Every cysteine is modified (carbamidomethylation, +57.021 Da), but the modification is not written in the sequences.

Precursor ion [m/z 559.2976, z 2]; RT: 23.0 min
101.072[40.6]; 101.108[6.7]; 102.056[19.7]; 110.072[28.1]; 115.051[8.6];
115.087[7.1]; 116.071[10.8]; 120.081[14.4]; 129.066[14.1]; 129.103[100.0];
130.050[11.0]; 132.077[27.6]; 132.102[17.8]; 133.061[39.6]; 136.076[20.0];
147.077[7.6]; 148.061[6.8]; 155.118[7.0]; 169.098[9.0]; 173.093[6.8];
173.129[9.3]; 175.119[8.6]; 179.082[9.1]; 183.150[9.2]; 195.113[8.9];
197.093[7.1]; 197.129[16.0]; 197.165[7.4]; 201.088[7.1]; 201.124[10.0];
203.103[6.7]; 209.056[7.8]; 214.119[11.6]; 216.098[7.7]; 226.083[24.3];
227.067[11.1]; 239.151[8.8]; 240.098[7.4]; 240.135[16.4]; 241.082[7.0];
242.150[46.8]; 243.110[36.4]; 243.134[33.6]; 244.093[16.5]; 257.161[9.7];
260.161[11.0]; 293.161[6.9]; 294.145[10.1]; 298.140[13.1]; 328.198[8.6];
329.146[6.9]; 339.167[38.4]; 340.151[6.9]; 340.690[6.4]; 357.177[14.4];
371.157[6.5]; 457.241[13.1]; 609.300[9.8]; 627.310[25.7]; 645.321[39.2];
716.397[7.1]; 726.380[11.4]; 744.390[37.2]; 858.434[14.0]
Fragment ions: [(101.072, "imm. Q"), (101.108, "a1"), (102.056, "imm. E"), (132.102, "y1"), (239.151, "b2-H2O"), (240.135, "b2-NH3"), (242.150, "y2-H2O"), (243.134, "y2-NH3"), (257.161, "b2"), (260.161, "y2"), (328.198, "b3"), (329.146, "internal-QAE"), (357.177, "y3-NH3"), (457.241, "b4"), (627.310, "b6-H2O"), (645.321, "b6"), (716.397, "a7"), (726.380, "b7-H2O"), (744.390, "b7"), (858.434, "b8")]
Top hit: KQAESTVNQL, probability 99%
Chemical formula: C46H80N14O18
Calculated monoisotopic mass: 1116.5775 Da
Share of listed intensity explained: 38%
Backbone bonds with an ion: 7 of 9
Cleavage: one end was not made by the enzyme
Order not fixed by the main ion series: K1-Q2, S5-T6

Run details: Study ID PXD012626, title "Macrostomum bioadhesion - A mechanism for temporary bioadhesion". The sample was sourced from Macrostomum lignano. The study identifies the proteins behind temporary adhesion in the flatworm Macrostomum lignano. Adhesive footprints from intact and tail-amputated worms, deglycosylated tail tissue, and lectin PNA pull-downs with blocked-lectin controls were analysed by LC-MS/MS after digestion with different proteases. Conditions of this sample: strain: DV1; material: tail tissue; extract: deglycosylated. Digestion was done with Lys-N. Fragmentation was carried out by HCD, with Q Exactive as the instrument.